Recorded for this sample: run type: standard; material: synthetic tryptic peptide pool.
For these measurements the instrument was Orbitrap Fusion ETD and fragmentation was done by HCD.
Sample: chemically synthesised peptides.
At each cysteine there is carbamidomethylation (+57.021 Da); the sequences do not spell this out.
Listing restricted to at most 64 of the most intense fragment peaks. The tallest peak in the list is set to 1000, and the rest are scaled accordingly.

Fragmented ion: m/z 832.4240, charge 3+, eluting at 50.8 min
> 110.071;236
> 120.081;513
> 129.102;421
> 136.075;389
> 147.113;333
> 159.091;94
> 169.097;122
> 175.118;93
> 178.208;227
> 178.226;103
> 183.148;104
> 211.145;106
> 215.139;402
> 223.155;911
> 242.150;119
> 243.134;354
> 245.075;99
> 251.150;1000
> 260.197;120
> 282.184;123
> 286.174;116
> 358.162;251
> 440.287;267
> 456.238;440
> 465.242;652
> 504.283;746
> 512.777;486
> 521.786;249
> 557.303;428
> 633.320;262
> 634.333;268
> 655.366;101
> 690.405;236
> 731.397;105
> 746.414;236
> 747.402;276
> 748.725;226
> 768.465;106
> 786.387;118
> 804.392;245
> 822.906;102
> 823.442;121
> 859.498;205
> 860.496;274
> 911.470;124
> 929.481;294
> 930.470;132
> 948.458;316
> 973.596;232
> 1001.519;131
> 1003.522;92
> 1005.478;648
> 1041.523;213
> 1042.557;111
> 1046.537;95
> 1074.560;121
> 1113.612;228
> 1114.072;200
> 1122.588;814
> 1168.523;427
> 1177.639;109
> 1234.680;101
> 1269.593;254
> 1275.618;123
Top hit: CLKSPLETLALTYGSLDEEDLK - 0.99
Mods: only the fixed ones
Formula: C109H179N25O39S
Explained intensity: 44%
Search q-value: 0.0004
Neutral mass: 2494.250 Da
Peak annotations: 147.113 is y1+ +K, 260.197 is y2+ +L, 504.283 is y4+ +ED, 633.320 is y5+ +E, 948.458 is y8+ +SLD, 1005.478 is y9+ +G, 1168.523 is y10+ +Y, 1269.593 is y11+ +T, 929.481 is b8+, 465.242 is b8++, 1042.557 is b9+ +L, 521.786 is b9++, 1113.612 is b10+ +A, 557.303 is b10++, 129.102 is y1-H2O+, 930.470 is y8-H2O+, 911.470 is b8-H2O+, 456.238 is b8-H2O++, 512.777 is b9-H2O++, 655.366 is b12-H2O++, 286.174 is internal-TLA, 358.162 is internal-LDE, 136.075 is imm Y